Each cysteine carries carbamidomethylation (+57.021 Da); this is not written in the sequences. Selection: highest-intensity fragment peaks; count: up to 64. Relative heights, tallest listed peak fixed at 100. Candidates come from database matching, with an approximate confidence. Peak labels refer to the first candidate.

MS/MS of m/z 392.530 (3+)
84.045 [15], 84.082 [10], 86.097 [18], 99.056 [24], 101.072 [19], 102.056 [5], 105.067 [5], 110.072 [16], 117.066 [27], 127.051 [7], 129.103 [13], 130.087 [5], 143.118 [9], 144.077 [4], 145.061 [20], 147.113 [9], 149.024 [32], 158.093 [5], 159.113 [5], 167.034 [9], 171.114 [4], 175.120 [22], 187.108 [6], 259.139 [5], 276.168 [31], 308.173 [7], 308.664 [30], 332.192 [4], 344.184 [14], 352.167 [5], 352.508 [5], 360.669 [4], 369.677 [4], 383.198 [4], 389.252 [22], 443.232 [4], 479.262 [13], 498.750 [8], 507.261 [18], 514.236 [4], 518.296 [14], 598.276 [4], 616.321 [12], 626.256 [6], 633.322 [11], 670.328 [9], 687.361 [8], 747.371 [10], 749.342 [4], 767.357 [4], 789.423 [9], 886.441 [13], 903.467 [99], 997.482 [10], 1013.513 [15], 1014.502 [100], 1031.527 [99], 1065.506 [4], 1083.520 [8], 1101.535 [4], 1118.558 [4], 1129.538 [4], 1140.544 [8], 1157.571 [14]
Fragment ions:
  1014.502 y8-NH3
  903.467 y7
  1031.527 y8
  276.168 y2
  117.066 a2
  389.252 y3
  175.120 y1
  145.061 b2
  101.072 Imm-Q
  86.097 Imm-L/I
  507.261 y8-H2O++
  1013.513 y8-H2O
  84.045 Imm-E-H2O
  344.184 int EIT
  518.296 y4
  886.441 y7-NH3
  633.322 y5
  789.423 y6
  127.051 b2-H2O
  259.139 y2-NH3
  102.056 Imm-E
  158.093 y1-NH3
  514.236 int QNRD
  1101.535 y9-NH3
  1118.558 y9
  443.232 y7-H2O++
Possible peptides: {"GSQNRDEITR": 0.99}
Mods: none
Chemical formula: C45H78N18O19
Monoisotopic mass: 1174.5691 Da
Explained intensity: 64%
Backbone bonds with an ion: 9 of 9
Order not fixed by the main ion series: none

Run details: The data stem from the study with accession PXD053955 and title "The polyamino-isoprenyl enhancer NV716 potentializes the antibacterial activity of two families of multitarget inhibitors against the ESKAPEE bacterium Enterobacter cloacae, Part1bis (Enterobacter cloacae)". Sample organism: Enterobacter cloacae. Sample conditions: strain: ATCC 23355; material: cell lysate; extract: streptavidin enrichment of click-labelled proteins. Digestion was done with trypsin. The instrument was Q Exactive Plus. Fragment m/z values are singly charged equivalents where a charge could be assigned, and as recorded otherwise.